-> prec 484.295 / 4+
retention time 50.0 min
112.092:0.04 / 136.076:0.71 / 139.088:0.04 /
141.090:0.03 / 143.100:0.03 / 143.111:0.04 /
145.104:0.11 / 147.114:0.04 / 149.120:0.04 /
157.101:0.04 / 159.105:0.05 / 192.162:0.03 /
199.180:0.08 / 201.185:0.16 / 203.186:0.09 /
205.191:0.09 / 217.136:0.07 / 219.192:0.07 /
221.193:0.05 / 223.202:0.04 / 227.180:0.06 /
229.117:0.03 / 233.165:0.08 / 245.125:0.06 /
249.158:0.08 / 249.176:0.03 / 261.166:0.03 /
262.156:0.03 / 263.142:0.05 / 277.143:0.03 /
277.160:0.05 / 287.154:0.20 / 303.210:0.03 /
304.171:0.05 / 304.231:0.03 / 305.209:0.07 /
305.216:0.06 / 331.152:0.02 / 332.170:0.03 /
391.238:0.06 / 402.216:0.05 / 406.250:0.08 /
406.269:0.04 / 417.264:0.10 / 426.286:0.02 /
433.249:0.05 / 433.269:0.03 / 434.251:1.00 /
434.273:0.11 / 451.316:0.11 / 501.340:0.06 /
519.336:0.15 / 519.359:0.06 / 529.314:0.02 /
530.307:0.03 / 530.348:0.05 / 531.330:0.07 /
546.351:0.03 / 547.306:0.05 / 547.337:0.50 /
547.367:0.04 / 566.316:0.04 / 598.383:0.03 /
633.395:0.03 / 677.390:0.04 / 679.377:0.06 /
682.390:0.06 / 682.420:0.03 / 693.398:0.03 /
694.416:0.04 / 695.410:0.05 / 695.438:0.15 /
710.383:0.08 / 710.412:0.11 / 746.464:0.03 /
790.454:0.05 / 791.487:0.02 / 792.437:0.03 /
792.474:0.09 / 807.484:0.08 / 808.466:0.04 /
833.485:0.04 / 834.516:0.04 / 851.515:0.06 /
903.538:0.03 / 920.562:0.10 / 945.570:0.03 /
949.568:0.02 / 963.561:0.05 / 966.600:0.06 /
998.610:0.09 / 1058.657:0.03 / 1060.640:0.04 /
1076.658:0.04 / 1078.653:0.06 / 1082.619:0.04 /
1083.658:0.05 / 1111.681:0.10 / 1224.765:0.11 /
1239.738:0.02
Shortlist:
#1 [iTRAQ8plex]-ELYLLFRPFK[iTRAQ8plex] (confidence 0.99)
Formula: C81[13C]14H148N20[15N]2O20
Explained intensity: 43%
Species: Felis catus
Measured neutral mass: 1933.151 Da
Interpreted peaks: b1 at 434.25, imm(Y) at 136.08, b2 at 547.34, a2 at 519.34, y3 at 695.44, b3 at 710.41, y1 at 451.32, y7 at 1224.77, y6 at 1111.68, y5 at 998.61, tag ion at 305.21, b6 at 1083.66, y4-17 at 834.52, y8(2+) at 694.42, y2 at 598.38, a3 at 682.42, b7 at 1239.74

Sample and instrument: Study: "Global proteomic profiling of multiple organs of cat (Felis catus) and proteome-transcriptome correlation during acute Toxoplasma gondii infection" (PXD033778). The sample derives from Felis catus. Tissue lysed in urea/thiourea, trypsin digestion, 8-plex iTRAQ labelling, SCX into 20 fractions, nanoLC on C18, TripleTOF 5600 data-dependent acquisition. Sample details: time: 7 days post-infection. The proteins had been digested by trypsin. Spectra from TripleTOF 5600.